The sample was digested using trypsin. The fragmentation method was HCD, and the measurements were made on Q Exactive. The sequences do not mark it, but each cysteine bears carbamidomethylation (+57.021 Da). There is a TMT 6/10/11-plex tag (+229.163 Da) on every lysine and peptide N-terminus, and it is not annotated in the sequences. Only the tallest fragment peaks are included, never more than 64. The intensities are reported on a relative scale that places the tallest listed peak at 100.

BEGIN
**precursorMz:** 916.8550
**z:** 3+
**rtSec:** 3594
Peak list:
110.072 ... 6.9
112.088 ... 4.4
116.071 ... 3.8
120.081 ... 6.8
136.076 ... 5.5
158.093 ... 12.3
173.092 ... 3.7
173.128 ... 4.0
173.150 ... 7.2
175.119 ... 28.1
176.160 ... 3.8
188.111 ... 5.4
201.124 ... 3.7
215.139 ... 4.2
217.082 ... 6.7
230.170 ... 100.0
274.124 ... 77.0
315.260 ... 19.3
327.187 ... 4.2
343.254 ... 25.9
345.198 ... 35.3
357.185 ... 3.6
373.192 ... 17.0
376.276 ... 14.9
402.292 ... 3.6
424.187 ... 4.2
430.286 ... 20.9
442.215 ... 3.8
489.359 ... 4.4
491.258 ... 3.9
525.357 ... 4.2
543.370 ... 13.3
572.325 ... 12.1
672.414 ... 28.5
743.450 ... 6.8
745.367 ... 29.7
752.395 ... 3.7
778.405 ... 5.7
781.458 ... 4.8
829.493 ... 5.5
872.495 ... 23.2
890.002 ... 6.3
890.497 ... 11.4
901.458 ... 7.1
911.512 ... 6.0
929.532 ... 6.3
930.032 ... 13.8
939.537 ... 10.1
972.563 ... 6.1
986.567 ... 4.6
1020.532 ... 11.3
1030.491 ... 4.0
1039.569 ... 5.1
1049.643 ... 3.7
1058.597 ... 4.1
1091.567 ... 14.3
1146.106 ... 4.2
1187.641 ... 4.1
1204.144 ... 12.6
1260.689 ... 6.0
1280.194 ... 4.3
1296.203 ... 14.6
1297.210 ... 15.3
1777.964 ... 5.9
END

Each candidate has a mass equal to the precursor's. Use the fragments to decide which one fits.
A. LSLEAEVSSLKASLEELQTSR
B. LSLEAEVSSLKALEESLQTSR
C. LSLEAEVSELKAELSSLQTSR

C = LSLEAEVSELKAELSSLQTSR. The matched b and y ions number 10 for A, 10 for B and 16 for C.

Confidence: 0.99
Explained peaks:
m/z 112.088: immonium R-NH3
m/z 158.093: y1-NH3
m/z 175.119: y1
m/z 230.170: whole tag
m/z 315.260: a1
m/z 343.254: b1
m/z 402.292: a2
m/z 430.286: b2
m/z 491.258: y4
m/z 525.357: b3-H2O
m/z 543.370: b3
m/z 672.414: b4
m/z 743.450: b5
m/z 778.405: y7
m/z 781.458: y12++
m/z 829.493: b11++
m/z 872.495: b6
m/z 929.532: b13++
m/z 930.032: y15-H2O++
m/z 1020.532: y9
m/z 1058.597: b8
m/z 1091.567: y10
m/z 1187.641: b9